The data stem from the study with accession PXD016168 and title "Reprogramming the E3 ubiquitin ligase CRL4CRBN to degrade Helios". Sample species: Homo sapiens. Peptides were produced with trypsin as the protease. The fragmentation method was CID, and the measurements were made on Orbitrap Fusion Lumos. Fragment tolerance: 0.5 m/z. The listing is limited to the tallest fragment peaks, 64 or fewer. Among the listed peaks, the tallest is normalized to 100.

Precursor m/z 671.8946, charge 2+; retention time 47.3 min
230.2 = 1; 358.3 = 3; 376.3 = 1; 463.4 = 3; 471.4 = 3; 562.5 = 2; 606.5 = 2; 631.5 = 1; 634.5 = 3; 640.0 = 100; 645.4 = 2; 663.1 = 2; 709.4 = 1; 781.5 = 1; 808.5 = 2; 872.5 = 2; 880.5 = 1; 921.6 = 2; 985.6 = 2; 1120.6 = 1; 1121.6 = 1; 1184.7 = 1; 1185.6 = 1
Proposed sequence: [TMT6plex]-QLYM[Oxidation]VSK[TMT6plex]
Posterior probability: 0.90
Alternative assignments: none close
Modifications: a TMT 6/10/11-plex tag on the N-terminus, oxidation on M4 and a TMT 6/10/11-plex tag on K7
Chemical formula: C55[13C]8H105N11[15N]2O16S
Calculated monoisotopic mass: 1341.7732 Da
Mass error: +1.1 ppm
Share of listed intensity explained: 16%
Protein's organism: Homo sapiens
Precursor neutral mass: 1341.775 Da
Residues the ladder does not order: none
Fragment assignments: y1 (376.3) | y2 (463.4) | b2 (471.4) | y3 (562.5) | a3 (606.5) | b3 (634.5) | precursor-H2O++ (663.1) | b4 (781.5) | y5 (872.5) | b5 (880.5) | y6 (985.6)